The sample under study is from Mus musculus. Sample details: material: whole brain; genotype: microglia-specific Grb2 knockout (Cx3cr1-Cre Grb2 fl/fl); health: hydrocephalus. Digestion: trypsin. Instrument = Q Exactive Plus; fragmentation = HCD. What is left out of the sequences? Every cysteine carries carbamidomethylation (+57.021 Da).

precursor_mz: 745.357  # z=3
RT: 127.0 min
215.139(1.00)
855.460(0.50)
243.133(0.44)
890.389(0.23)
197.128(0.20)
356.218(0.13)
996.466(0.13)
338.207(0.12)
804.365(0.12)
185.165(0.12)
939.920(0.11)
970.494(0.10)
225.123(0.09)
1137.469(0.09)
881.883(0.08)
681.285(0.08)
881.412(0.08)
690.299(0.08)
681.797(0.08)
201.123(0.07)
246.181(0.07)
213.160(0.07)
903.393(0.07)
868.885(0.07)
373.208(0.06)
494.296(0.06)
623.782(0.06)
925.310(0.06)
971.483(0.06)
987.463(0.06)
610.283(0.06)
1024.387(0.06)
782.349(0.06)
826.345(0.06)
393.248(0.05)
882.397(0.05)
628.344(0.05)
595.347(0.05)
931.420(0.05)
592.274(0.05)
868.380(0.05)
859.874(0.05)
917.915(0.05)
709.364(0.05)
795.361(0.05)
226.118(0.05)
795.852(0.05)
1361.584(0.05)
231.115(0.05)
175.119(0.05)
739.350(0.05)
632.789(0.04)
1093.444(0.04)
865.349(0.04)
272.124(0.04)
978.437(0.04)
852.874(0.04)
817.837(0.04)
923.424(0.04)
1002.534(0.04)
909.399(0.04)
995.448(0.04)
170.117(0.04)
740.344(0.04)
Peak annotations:
m/z 246.181: y2
m/z 393.248: y3
m/z 197.128: y3²⁺
m/z 494.296: y4
m/z 595.347: y5
m/z 855.460: y7
m/z 970.494: y8
m/z 804.365: y14²⁺
m/z 890.389: y16²⁺
m/z 939.920: y17²⁺
m/z 996.466: y18²⁺
m/z 243.133: b2
m/z 356.218: b3
m/z 795.361: y14-H2O²⁺
m/z 795.852: y14-NH3²⁺
m/z 852.874: y15-H2O²⁺
m/z 881.883: y16-NH3²⁺
m/z 987.463: y18-H2O²⁺
m/z 225.123: b2-H2O
m/z 338.207: b3-H2O
m/z 1361.584: b13-H2O
m/z 215.139: a2
m/z 739.350: precursor-H2O³⁺
m/z 185.165: LV-CO internal
m/z 201.123: TV internal
m/z 213.160: LV internal
m/z 272.124: VGD internal
m/z 610.283: PYTTF internal
Interpretation: EILVGDVGQTVDDPYTTFVK plus a calcium ion in place of two protons (+37.947 Da), site not determined, 0.90
Protein match: Cofilin-1 (Cfl1, P18760)
Species: Mus musculus
Measured neutral mass: 2233.049 Da